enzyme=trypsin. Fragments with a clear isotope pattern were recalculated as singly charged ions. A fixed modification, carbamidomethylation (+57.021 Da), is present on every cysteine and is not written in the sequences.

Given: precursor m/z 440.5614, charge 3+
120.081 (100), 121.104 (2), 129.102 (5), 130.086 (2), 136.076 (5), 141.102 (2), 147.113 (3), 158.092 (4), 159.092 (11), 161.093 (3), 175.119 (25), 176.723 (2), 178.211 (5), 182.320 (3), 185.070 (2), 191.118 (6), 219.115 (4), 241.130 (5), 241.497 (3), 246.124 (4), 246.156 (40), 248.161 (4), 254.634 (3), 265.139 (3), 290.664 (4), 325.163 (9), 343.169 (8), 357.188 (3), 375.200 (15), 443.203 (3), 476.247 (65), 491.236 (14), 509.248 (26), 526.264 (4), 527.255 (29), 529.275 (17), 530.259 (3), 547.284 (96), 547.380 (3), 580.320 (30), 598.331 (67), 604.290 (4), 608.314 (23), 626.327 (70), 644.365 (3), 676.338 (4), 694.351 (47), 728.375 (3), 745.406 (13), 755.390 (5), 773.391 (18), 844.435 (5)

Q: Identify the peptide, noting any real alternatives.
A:
- EGRPSVFATEAR | 0.99

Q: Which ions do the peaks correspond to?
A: F immonium at 120.081, y1-NH3 at 158.092, y1 at 175.119, FA-CO internal at 191.118, FA internal at 219.115, y2 at 246.156, y5-H2O++ at 265.139, b3-H2O at 325.163, b3 at 343.169, y3-H2O at 357.188, y3 at 375.200, y4 at 476.247, b5-H2O at 509.248, b5 at 527.255, y5-H2O at 529.275, y5-NH3 at 530.259, y5 at 547.284, a6 at 598.331, b6-H2O at 608.314, b6 at 626.327, y6-H2O at 676.338, y6 at 694.351, b7-H2O at 755.390, b7 at 773.391, b8 at 844.435

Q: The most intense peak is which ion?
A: The peak at m/z 120.081 is F immonium: the immonium ion of phenylalanine.